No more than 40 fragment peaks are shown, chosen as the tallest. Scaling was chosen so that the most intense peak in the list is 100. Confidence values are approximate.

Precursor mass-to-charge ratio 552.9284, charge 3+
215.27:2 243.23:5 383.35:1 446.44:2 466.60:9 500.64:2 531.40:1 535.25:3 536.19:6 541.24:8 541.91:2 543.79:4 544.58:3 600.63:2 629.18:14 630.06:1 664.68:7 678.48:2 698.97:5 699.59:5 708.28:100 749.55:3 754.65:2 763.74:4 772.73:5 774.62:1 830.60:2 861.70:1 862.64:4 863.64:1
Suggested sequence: LESAGEAPLHSDSTDK (good, 90%)
Mods: none
Theoretical neutral mass: 1655.7639 Da
Matched intensity: 62%
Cleavages seen: 2 of 15
Residues the ladder does not order: L1-E2, S3-A4, G5-K16
Assignments: a2 (215.27), b2 (243.23), y14-H2O^3 or y14-NH3^3 (466.60), y12^2 (629.18), y14^2 (708.28)

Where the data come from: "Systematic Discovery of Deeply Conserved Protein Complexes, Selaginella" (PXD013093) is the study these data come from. This one is from Selaginella moellendorffii. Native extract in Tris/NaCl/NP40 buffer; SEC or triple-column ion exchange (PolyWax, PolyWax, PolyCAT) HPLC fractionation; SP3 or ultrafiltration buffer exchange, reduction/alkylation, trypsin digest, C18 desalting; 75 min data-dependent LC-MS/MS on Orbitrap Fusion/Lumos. Conditions of this sample: run type: fraction series; material: green tissue; extract: native protein extract, size exclusion chromatography; fraction: SEC fraction 20. The digest was prepared with trypsin. The spectra were recorded on Orbitrap Fusion Lumos. MS2 resolution: low (0.5 m/z tolerance).